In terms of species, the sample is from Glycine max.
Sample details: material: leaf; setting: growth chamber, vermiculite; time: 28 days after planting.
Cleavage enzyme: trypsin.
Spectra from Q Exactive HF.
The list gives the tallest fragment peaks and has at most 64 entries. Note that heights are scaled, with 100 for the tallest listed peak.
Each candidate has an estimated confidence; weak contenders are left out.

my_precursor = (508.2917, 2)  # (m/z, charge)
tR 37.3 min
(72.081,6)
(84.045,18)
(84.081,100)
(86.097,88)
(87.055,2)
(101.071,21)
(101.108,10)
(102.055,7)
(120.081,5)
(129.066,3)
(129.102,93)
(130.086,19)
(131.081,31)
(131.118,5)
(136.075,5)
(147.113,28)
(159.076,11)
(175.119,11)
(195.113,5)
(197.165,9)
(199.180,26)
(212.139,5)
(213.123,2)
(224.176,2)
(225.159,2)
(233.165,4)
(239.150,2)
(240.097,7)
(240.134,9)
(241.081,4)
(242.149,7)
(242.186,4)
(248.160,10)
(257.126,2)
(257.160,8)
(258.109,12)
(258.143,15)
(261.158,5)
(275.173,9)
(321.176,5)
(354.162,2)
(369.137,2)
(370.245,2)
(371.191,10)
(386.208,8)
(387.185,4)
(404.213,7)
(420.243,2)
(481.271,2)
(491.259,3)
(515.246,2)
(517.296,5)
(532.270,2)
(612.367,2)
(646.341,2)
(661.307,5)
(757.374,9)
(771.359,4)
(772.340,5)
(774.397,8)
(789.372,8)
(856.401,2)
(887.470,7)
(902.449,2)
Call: KLQEIEQK
Conf.: 99%
Monoisotopic mass: 1014.5710 Da; From protein: Lipoxygenase (LOC100803358, B3TDK9); Observed mass: 1014.569 Da; Order not fixed by the main ion series: K1-L2
Interpreted peaks: {"84.081": "imm(K-NH3)", "129.102": "y1-H2O", "86.097": "imm(L/I)", "147.113": "y1", "101.071": "imm(Q)", "130.086": "y1-NH3", "84.045": "imm(E-H2O)", "258.143": "y2-NH3", "371.191": "internal LQE", "101.108": "a1", "275.173": "y2", "757.374": "y6-NH3", "774.397": "y6", "386.208": "y3-H2O", "257.160": "y2-H2O", "102.055": "imm(E)", "404.213": "y3", "517.296": "y4", "242.186": "b2", "387.185": "y3-NH3", "646.341": "y5", "612.367": "b5", "224.176": "b2-H2O", "481.271": "b4-H2O", "370.245": "b3", "225.159": "b2-NH3"}